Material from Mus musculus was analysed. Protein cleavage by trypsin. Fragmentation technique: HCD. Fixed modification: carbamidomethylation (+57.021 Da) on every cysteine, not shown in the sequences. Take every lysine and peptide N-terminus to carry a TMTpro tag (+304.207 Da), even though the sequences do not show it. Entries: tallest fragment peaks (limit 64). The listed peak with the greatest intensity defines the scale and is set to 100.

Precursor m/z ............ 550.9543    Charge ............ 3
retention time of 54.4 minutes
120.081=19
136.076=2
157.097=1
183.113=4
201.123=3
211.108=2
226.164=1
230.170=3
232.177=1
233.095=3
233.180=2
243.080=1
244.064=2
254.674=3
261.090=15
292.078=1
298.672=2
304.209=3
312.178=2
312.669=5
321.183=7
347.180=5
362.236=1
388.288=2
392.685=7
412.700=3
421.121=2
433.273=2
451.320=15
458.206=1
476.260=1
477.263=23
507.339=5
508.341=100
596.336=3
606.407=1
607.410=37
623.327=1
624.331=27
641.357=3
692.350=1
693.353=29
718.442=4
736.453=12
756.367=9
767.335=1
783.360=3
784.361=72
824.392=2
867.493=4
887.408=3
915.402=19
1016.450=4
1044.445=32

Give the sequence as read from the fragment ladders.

For precursor m/z 550.9543 and charge 3+: neutral mass 1649.841 Da.

Beginning at water plus a proton (19.018), read the y ions from the C-terminus:
y1 451.320: +432.302 = K(+304.21)
y2 508.341: +57.021 = G
y3 607.410: +99.069 = V
y4 736.453: +129.043 = E
y5 867.493: +131.040 = M
From: last y ion; to: whole peptide (MH+); difference: 783.36 = residues not identified by this step

b series, read from the N-terminus, beginning at a proton (1.007):
b1 362.236: +361.229 = G with the terminal +304.21
b2 477.263: +115.027 = D
b3 624.331: +147.068 = F
b4 784.361: +160.030 = C(+57.02)
b5 915.402: +131.041 = M
b6 1044.445: +129.043 = E
Difference between MH+ less water and the last b ion: 588.39 = a gap consistent with K(+304.21) + R

Answer: the peptide is GDFCMEVGK, with calculated mass 1649.840 Da.

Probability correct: 0.99
Peaks accounted for:
- 120.081: imm F
- 157.097: VG internal
- 226.164: y1^2+
- 233.095: ME-CO internal
- 243.080: ME-H2O internal
- 254.674: y2^2+
- 261.090: ME internal
- 292.078: CM internal
- 304.209: y3^2+
- 362.236: b1
- 421.121: CME internal
- 451.320: y1
- 477.263: b2
- 508.341: y2
- 596.336: a3
- 607.410: y3
- 624.331: b3
- 718.442: y4-H2O
- 736.453: y4
- 756.367: a4
- 784.361: b4
- 867.493: y5
- 887.408: a5
- 915.402: b5
- 1016.450: a6
- 1044.445: b6